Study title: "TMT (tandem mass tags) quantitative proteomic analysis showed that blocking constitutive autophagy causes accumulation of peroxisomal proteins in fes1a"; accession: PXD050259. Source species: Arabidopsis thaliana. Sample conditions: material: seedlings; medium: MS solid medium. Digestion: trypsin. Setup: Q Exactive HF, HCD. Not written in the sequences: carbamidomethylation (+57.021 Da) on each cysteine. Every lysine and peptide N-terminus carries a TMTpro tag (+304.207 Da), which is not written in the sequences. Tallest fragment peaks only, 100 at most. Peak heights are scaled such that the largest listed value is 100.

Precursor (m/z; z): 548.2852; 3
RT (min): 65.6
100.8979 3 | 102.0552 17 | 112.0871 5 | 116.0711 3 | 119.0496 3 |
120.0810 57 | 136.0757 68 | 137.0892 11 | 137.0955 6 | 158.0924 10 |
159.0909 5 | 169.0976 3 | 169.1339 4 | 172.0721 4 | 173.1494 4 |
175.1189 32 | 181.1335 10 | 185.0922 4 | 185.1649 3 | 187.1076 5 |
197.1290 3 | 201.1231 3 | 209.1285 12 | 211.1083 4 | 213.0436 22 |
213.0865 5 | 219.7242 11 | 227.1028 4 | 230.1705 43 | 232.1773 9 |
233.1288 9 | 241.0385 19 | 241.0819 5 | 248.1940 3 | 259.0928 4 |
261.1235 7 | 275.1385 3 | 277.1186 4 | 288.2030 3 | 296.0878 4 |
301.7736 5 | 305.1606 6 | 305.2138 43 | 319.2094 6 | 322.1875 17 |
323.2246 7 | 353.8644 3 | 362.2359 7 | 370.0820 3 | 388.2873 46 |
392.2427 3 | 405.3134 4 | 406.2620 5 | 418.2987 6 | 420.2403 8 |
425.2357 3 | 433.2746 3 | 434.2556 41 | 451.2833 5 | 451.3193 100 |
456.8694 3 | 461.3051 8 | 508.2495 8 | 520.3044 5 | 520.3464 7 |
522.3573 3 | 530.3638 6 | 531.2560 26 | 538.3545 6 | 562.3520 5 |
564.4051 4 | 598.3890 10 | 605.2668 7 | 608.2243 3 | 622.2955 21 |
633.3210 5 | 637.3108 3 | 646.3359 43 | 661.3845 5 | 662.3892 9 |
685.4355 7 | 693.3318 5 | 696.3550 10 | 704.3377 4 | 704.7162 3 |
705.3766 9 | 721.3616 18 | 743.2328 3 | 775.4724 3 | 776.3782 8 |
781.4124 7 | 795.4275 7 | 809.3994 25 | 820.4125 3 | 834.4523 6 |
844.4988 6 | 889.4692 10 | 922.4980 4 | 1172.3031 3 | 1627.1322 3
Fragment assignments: y1 +R (175.1189); y2 +F (322.1875); y4 +GE (508.2495); y5 +N (622.2955); y6 +V (721.3616); y7 +L (834.4523); b1 +E (434.2556); b3 +PD (646.3359); b4 +Y (809.3994); y1-NH3 (158.0924); y2-NH3 (305.1606); y5-NH3 (605.2668); y6-NH3 (704.3377); a1 (406.2620); immonium E (102.0552); immonium R-NH3 (112.0871); immonium F (120.0810); immonium Y (136.0757); whole tag (305.2138)
First choice: EPDYLVNGEFR - high, 99%
Molecular formula: C68[13C]7H112N16[15N]2O23; Calculated monoisotopic mass: 1641.8323 Da; Precursor error: +0.9 ppm; Measured neutral mass: 1641.834 Da